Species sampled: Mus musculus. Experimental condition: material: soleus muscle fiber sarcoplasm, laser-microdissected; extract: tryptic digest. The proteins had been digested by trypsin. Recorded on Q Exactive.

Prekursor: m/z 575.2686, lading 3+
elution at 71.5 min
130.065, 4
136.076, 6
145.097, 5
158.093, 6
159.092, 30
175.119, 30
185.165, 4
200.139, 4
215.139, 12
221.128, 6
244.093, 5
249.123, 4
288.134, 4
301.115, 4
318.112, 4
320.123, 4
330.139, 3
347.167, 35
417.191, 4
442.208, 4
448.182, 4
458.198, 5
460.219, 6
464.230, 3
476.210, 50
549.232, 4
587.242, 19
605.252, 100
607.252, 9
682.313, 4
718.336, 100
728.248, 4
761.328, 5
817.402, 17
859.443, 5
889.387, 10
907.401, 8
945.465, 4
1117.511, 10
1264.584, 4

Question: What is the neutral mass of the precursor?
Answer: The calculation (m/z − 1.00728) × 3 returns 1722.784 Da.

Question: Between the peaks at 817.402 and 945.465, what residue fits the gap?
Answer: Spacing 128.063 -> glutamine (Q), residue mass 128.059.

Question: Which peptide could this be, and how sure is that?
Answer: ATWTFGDQVLEEGDR [0.99]

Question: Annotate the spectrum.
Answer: y1 = 175.119, y3 = 347.167, y4 = 476.210, y5 = 605.252, y6 = 718.336, y7 = 817.402, y8 = 945.465, y10 = 1117.511, y11 = 1264.584, b4 = 460.219, b8 = 907.401, y1-NH3 = 158.093, y3-NH3 = 330.139, y4-H2O = 458.198, y5-H2O = 587.242, y8-H2O++ = 464.230, b4-H2O = 442.208, b7-H2O = 761.328, b8-H2O = 889.387, a2 = 145.097, int. TF-CO = 221.128, int. DQ = 244.093, int. TF = 249.123, int. TW = 288.134, int. GDQ = 301.115, int. FGD = 320.123, int. FGDQ = 448.182, imm W = 159.092

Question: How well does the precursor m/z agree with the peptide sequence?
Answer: Referenced to the computed m/z of 575.2689, the error is -0.6 ppm.

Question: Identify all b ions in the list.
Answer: b4 and b8.

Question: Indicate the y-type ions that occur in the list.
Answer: y1, y3, y4, y5, y6, y7, y8, y10 and y11.

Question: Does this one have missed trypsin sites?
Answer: No missed sites.